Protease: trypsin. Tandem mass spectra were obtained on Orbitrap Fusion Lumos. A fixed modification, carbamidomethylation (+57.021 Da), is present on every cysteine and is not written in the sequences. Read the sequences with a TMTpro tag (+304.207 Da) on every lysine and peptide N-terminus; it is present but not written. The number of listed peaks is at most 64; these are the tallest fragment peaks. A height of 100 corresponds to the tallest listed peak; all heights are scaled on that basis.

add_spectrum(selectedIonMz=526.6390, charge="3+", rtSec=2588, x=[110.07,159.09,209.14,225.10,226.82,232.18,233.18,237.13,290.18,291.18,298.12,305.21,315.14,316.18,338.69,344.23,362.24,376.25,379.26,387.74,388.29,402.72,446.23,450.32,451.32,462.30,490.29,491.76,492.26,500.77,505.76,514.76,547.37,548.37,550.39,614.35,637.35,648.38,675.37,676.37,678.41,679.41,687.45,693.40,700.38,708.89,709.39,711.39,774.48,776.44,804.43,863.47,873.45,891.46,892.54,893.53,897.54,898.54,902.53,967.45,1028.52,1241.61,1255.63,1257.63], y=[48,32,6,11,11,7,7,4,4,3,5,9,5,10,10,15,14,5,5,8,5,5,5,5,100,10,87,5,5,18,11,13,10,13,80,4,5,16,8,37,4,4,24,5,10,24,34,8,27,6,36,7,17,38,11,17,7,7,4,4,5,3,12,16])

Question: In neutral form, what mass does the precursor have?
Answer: The neutral mass is 1576.895 Da, from (m/z − 1.00728) × 3.

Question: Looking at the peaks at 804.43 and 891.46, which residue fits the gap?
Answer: Delta = 87.03; match: serine (S) (residue mass 87.03).

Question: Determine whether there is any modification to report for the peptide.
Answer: Modifications to report: none.

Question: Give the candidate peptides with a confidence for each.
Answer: GQWQSHVK
Estimated probability: 99%
Also possible: none in contention

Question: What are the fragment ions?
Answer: 451.32 y1; 550.39 y2; 687.45 y3; 344.23 y3(2+); 774.48 y4; 387.74 y4(2+); 902.53 y5; 362.24 b1; 490.29 b2; 676.37 b3; 804.43 b4; 891.46 b5; 1028.52 b6; 514.76 b6(2+); 873.45 b5-H2O; 505.76 b6-H2O(2+); 462.30 a2; 648.38 a3; 776.44 a4; 863.47 a5; 209.14 internal HV-CO; 225.10 internal SH; 237.13 internal HV; 315.14 internal QW; 110.07 imm. H; 159.09 imm. W; 305.21 whole tag